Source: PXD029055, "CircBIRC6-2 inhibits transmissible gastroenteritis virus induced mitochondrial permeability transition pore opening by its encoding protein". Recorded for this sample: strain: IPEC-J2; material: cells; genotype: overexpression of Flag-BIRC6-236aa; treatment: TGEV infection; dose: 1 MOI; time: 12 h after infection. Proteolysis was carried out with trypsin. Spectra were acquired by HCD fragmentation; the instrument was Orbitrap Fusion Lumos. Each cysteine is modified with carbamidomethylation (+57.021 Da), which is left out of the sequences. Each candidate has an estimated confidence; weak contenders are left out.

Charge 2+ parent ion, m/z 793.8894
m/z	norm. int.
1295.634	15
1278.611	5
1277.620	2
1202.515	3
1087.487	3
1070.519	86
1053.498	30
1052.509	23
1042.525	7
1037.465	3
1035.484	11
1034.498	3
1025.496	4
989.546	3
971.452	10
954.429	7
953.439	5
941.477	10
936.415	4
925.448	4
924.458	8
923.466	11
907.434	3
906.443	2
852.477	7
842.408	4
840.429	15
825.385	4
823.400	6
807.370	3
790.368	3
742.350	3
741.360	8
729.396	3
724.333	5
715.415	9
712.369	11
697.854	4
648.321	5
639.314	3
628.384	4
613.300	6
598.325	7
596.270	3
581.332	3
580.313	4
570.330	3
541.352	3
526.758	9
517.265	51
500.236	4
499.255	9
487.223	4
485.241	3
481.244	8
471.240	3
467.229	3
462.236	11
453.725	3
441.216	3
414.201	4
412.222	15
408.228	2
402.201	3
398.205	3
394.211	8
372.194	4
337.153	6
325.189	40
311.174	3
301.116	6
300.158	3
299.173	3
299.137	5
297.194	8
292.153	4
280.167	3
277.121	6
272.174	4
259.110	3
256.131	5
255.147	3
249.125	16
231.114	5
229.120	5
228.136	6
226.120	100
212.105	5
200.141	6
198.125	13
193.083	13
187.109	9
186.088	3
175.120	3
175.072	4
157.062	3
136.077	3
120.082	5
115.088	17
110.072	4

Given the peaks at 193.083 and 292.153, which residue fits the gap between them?
The gap is 99.070, which matches valine (V), residue mass 99.068.

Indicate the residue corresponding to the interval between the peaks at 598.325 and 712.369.
Spacing 114.044 -> asparagine (N), residue mass 114.043.

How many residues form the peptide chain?
It contains 15 residues.

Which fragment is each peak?
193.083 y2 +SS
292.153 y3 +V
517.265 y5 +PQ
311.174 b3 +VPN
398.205 b4 +S
485.241 b5 +S
598.325 b6 +L
712.369 b7 +N
840.429 b8 +Q
941.477 b9 +T
1070.519 b10 +E
1295.634 b12 +PQ
175.072 y2-H2O
402.201 y4-H2O
499.255 y5-H2O
500.236 y5-NH3
971.452 y9-H2O
467.229 b5-H2O
580.313 b6-H2O
823.400 b8-NH3
923.466 b9-H2O
924.458 b9-NH3
1052.509 b10-H2O
1053.498 b10-NH3
1277.620 b12-H2O
1278.611 b12-NH3
570.330 a6
1042.525 a10
299.137 internal PNS
325.189 internal PQV
412.222 internal PQVS
613.300 internal PNSSLN

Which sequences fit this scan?
1. VPNSSLNQTEPQVSS, 98%

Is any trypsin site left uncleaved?
No site was missed.

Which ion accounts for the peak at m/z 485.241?
What appears at m/z 485.241 is b5, namely the first 5 residues (VPNSS), charge 1+.